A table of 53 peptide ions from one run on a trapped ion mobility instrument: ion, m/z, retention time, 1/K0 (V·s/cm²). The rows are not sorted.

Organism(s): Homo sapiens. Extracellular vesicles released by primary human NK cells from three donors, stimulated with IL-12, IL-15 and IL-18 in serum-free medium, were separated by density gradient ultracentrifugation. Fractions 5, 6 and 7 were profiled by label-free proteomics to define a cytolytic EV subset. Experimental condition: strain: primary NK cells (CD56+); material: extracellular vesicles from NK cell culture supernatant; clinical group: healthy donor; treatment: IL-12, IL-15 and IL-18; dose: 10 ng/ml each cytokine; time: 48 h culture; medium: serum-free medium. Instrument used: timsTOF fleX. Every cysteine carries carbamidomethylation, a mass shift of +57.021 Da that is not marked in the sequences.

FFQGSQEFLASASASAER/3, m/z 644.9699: 31.9 min, 1/K0 0.954
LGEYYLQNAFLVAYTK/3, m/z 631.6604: 48.4 min, 1/K0 0.907
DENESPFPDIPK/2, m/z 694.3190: 30.0 min, 1/K0 0.963
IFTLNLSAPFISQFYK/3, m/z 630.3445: 58.0 min, 1/K0 0.941
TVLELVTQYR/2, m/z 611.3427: 32.9 min, 1/K0 0.917
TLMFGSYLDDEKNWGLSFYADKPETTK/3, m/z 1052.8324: 46.5 min, 1/K0 1.164
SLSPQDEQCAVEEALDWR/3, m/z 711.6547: 43.8 min, 1/K0 0.949
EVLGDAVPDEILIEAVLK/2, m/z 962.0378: 58.9 min, 1/K0 1.173
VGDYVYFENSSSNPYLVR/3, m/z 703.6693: 35.0 min, 1/K0 0.947
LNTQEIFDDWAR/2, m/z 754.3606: 39.9 min, 1/K0 1.011
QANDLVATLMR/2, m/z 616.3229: 32.6 min, 1/K0 0.916
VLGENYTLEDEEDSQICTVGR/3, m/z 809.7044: 30.7 min, 1/K0 1.002
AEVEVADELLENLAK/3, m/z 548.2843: 48.3 min, 1/K0 0.868
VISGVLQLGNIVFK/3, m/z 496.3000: 50.5 min, 1/K0 0.863
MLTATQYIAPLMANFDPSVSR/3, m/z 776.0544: 56.0 min, 1/K0 1.034
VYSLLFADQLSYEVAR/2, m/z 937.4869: 48.3 min, 1/K0 1.157
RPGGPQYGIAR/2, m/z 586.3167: 8.2 min, 1/K0 0.901
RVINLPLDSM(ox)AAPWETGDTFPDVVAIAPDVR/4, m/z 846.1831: 54.4 min, 1/K0 1.029
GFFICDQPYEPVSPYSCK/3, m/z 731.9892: 38.2 min, 1/K0 0.865
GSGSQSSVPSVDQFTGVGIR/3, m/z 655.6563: 31.9 min, 1/K0 0.857
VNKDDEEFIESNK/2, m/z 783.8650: 11.5 min, 1/K0 1.030
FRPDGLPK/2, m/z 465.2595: 11.5 min, 1/K0 0.865
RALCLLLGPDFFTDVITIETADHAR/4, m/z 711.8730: 57.2 min, 1/K0 0.962
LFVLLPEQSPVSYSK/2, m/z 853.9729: 42.4 min, 1/K0 1.107
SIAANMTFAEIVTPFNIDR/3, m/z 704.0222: 54.9 min, 1/K0 0.951
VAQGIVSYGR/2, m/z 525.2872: 13.5 min, 1/K0 0.863
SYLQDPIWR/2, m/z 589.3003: 30.5 min, 1/K0 0.892
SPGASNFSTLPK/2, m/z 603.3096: 17.4 min, 1/K0 0.897
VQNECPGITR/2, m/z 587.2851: 9.4 min, 1/K0 0.879
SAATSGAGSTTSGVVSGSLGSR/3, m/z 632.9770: 16.7 min, 1/K0 0.925
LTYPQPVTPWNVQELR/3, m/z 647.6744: 40.8 min, 1/K0 0.866
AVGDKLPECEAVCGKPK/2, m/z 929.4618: 11.9 min, 1/K0 1.121
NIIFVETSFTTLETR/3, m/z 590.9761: 45.9 min, 1/K0 0.915
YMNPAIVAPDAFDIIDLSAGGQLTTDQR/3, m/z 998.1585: 58.1 min, 1/K0 1.092
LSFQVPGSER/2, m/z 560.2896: 24.1 min, 1/K0 0.867
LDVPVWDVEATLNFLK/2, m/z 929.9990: 60.6 min, 1/K0 1.129
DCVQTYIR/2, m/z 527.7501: 16.6 min, 1/K0 0.875
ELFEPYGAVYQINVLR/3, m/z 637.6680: 48.9 min, 1/K0 0.920
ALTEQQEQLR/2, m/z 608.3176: 11.1 min, 1/K0 0.889
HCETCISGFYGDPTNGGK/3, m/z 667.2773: 19.1 min, 1/K0 0.916
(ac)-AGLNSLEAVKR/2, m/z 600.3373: 23.5 min, 1/K0 0.928
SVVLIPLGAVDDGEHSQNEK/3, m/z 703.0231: 31.9 min, 1/K0 0.945
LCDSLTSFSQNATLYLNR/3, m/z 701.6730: 40.8 min, 1/K0 0.948
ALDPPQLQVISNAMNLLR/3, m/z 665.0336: 58.7 min, 1/K0 0.920
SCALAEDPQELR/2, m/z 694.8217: 18.7 min, 1/K0 0.964
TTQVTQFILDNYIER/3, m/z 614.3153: 43.9 min, 1/K0 0.877
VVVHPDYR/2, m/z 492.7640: 9.0 min, 1/K0 0.871
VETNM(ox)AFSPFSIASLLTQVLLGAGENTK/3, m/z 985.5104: 65.6 min, 1/K0 1.162
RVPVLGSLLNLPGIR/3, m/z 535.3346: 47.0 min, 1/K0 0.861
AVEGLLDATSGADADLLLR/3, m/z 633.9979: 47.2 min, 1/K0 0.902
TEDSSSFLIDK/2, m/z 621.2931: 21.4 min, 1/K0 0.903
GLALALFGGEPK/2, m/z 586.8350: 38.9 min, 1/K0 0.934
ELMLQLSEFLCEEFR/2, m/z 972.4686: 60.5 min, 1/K0 1.168